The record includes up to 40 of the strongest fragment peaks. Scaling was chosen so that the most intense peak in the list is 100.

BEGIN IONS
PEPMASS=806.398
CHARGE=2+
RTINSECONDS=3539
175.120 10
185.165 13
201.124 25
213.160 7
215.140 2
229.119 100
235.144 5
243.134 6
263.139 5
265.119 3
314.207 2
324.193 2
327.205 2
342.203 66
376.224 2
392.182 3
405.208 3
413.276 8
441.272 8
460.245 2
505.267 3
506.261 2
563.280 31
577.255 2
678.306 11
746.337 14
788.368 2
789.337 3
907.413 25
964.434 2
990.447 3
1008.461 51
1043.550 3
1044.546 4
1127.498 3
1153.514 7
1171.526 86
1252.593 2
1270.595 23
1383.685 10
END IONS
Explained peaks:
- y(1) +R, 175.120
- y(3) +TE, 405.208
- y(4) +T, 506.261
- y(5) +G, 563.280
- y(6) +D, 678.306
- y(8) +TQ, 907.413
- y(9) +T, 1008.461
- y(10) +Y, 1171.526
- y(11) +V, 1270.595
- y(12) +L, 1383.685
- b(2) +VE, 229.119
- b(3) +L, 342.203
- b(4) +V, 441.272
- y(7)-NH3, 789.337
- y(9)-H2O, 990.447
- y(10)-H2O, 1153.514
- y(10)-H2O²⁺, 577.255
- y(11)-H2O, 1252.593
- b(3)-H2O, 324.193
- a(2), 201.124
- a(3), 314.207
- a(4), 413.276
- internal LV-CO, 185.165
- internal LV, 213.160
- internal EL-CO, 215.140
- internal VY-CO, 235.144
- internal EL, 243.134
- internal VY, 263.139
- internal YT, 265.119
- internal LVY, 376.224
- internal ELVY, 505.267
Candidate: VELVYTTQDGTTER - 0.99
Modifications: none
Calculated mass: 1610.7788 Da
Share of listed intensity explained: 93%
Backbone bonds with an ion: 10 of 13
Taxon: Bombyx mori
Neutral mass: 1610.781 Da

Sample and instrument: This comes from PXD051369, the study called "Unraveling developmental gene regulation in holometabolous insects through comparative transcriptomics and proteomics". Source species: Bombyx mori. Conditions of this sample: material: whole animal; time: pupa, day 3 post-pupation; stage: pupa. Digestion enzyme: trypsin. Mass spectrometer: Orbitrap Exploris 480. Fragmentation method: HCD.